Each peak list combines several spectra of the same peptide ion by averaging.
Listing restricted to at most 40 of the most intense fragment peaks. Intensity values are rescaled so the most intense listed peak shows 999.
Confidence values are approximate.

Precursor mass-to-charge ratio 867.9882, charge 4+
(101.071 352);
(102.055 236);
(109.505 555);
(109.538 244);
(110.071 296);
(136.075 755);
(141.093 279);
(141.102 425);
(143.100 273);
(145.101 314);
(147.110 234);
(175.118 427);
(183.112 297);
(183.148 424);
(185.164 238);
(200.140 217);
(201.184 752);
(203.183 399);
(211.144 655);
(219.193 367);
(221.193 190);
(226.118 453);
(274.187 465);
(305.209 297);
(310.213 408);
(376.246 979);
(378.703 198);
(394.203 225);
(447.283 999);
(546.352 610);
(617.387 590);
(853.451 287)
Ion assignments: 175.12 = y1 +R, 274.19 = y2 +V, 378.70 = y7²⁺, 853.45 = y8 +P, 376.25 = b1 +(+304.21)-A, 447.28 = b2 +A, 546.35 = b3 +V, 617.39 = b4 +A, 310.21 = internal-PLV, 394.20 = internal-APPQ, 101.07 = imm. Q, 102.06 = imm. E, 136.08 = imm. Y, 305.21 = tag ion
Suggested sequence: (+304.21)-AAVAYEPNK(+304.21)PLVIEDVQVAPPQAGEVR [90%]
Calculated monoisotopic mass: 3467.9238 Da | Source protein: Alcohol dehydrogenase class-3 (ADH2, Q96533) | Order not shown by the fragments: Y5-A19, P21-E25

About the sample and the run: The sample material stems from Arabidopsis thaliana. The peptide ions were fragmented by HCD.